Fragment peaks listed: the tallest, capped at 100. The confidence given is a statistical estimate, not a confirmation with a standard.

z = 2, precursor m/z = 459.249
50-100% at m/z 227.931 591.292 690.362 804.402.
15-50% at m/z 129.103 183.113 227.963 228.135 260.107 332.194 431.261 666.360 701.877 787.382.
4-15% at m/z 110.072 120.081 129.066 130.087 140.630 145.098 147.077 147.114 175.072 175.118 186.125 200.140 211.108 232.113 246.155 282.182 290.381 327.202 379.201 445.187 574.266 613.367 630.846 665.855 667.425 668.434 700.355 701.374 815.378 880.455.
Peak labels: 129.103 y1-18, 130.087 y1-17, 147.114 y1, 200.140 a2, 211.108 b2-17, 228.135 b2, 232.113 int. VC(cam)-28, 260.107 int. VC(cam), 327.202 b3, 332.194 y3, 431.261 y4, 445.187 int. C(cam)VGQ, 574.266 y5-17, 591.292 y5, 690.362 y6, 787.382 y7-17, 804.402 y7
Putative IDs: {"INVC(cam)VGQK": "very strong, 99%"}
Formula: C38H68N12O12S; Backbone bonds with an ion: 6 of 7; Observed mass: 916.483 Da; Residues the ladder does not order: G6-Q7

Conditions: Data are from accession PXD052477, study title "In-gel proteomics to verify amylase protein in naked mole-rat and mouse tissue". Species listed for the study: Mus musculus and Heterocephalus glaber. Conditions of this sample: extract: in-gel tryptic digest. Enzyme used for proteolysis: trypsin. Mass spectrometer Orbitrap Exploris 480, fragmentation HCD.